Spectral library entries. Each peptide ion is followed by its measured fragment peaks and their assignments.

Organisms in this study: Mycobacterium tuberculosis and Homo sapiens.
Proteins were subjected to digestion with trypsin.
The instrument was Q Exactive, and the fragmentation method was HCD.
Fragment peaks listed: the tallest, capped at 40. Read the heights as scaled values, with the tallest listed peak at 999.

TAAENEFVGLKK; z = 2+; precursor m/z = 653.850
> peak(101.071, 254)
> peak(102.055, 79) "E immonium"
> peak(104.016, 170)
> peak(110.071, 161)
> peak(120.081, 580) "F immonium"
> peak(126.055, 93)
> peak(129.102, 702) "y1-H2O"
> peak(130.032, 86)
> peak(130.086, 85) "y1-NH3"
> peak(136.075, 209)
> peak(143.117, 83) "int. GL-CO"
> peak(145.097, 982) "a2"
> peak(147.058, 466)
> peak(147.112, 211) "y1"
> peak(165.101, 87)
> peak(171.112, 82) "int. GL"
> peak(173.091, 999) "b2"
> peak(175.118, 284)
> peak(201.086, 178) "int. AE"
> peak(227.174, 77)
> peak(244.091, 83) "int. EN"
> peak(244.128, 193) "b3"
> peak(254.147, 83)
> peak(275.206, 77) "y2"
> peak(276.132, 89)
> peak(445.313, 284) "y4"
> peak(447.217, 96)
> peak(503.375, 104)
> peak(548.265, 161)
> peak(567.808, 78) "y10++"
> peak(830.442, 166)
> peak(888.466, 183)
> peak(895.506, 82)
> peak(920.434, 83)
> peak(934.530, 206) "y8"
> peak(943.526, 80)
> peak(1003.502, 85)
> peak(1030.556, 215)
> peak(1063.571, 155) "y9"
> peak(1134.600, 235) "y10"
Confidence: 99%

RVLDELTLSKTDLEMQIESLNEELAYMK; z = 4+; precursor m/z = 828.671
> peak(101.071, 144) "Q immonium"
> peak(102.055, 162) "E immonium"
> peak(104.053, 674) "M immonium"
> peak(125.842, 117)
> peak(129.102, 325) "y1-H2O"
> peak(130.086, 138) "y1-NH3"
> peak(136.075, 154) "Y immonium"
> peak(147.112, 286) "y1"
> peak(173.127, 121)
> peak(199.070, 111)
> peak(244.092, 262) "int. NE"
> peak(260.106, 133) "int. MQ"
> peak(278.152, 327) "y2"
> peak(358.160, 112) "int. LDE"
> peak(441.212, 360) "y3"
> peak(459.210, 110)
> peak(484.284, 169) "b4"
> peak(503.369, 170)
> peak(512.250, 361) "y4"
> peak(613.328, 263) "b5"
> peak(625.340, 282) "y5"
> peak(674.328, 275)
> peak(686.374, 261) "b12++"
> peak(726.410, 412) "b6"
> peak(754.374, 158) "y6"
> peak(798.428, 121) "b14-H2O++"
> peak(807.446, 484) "b14++"
> peak(807.936, 456)
> peak(872.952, 135) "b15++"
> peak(873.450, 335)
> peak(883.427, 115) "y7"
> peak(936.970, 477) "b16++"
> peak(937.486, 293)
> peak(940.541, 999) "b8"
> peak(997.471, 529) "y8"
> peak(998.460, 120)
> peak(1027.568, 391) "b9"
> peak(1110.551, 164) "y9"
> peak(1197.567, 400) "y10"
> peak(1326.601, 371) "y11"
Confidence: 99%